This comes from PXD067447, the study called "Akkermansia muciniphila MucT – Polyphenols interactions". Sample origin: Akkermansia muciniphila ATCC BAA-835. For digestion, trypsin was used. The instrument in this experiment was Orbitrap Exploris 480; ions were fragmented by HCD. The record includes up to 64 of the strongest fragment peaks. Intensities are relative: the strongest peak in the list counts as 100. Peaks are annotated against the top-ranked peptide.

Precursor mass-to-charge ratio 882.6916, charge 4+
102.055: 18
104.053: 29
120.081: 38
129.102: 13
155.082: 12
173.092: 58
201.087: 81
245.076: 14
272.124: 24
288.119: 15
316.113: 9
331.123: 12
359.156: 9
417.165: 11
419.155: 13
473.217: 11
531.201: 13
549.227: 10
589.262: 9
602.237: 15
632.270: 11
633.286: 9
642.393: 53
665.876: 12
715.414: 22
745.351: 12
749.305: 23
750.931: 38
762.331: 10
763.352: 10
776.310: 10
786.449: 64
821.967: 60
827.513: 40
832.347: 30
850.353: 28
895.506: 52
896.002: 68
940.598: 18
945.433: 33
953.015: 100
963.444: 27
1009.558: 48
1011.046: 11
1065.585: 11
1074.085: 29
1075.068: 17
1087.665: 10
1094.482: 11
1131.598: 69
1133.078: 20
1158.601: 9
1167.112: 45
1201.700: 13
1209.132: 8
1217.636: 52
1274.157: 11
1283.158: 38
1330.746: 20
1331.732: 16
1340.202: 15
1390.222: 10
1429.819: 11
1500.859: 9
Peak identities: 642.393 is y5 | 827.513 is y7 | 940.598 is y8 | 1087.665 is y9 | 1201.700 is y10 | 1330.746 is y11 | 665.876 is y11^2 | 1429.819 is y12 | 715.414 is y12^2 | 1500.859 is y13 | 750.931 is y13^2 | 786.449 is y14^2 | 821.967 is y15^2 | 895.506 is y16^2 | 953.015 is y17^2 | 1009.558 is y18^2 | 1074.085 is y19^2 | 1131.598 is y20^2 | 1167.112 is y21^2 | 1217.636 is y22^2 | 1283.158 is y23^2 | 1390.222 is y25^2 | 201.087 is b2 | 272.124 is b3 | 359.156 is b4 | 531.201 is b6 | 602.237 is b7 | 749.305 is b8 | 850.353 is b9 | 963.444 is b10 | 1094.482 is b11 | 129.102 is y1-H2O | 1158.601 is y21-NH3^2 | 1209.132 is y22-NH3^2 | 1274.157 is y23-H2O^2 | 832.347 is b9-H2O | 945.433 is b10-H2O | 173.092 is a2 | 245.076 is internal-DE | 288.119 is internal-EAS | 316.113 is internal-ADE | 331.123 is internal-ASGD | 417.165 is internal-TADE | 102.055 is imm E | 104.053 is imm M | 120.081 is imm F | 896.002 is y16^2 M+1
Candidates:
  AEASGDAFTIMTADELDFAAAVENFIGKPIERK [very high]
Modifications: none
Elemental formula: C156H243N39O52S
Theoretical neutral mass: 3526.7290 Da
Precursor mass error: +2.3 ppm
Bond coverage: 25 of 32
From protein: DEAD/DEAH box helicase domain protein (Amuc_2025, B2UP64)
Neutral mass: 3526.737 Da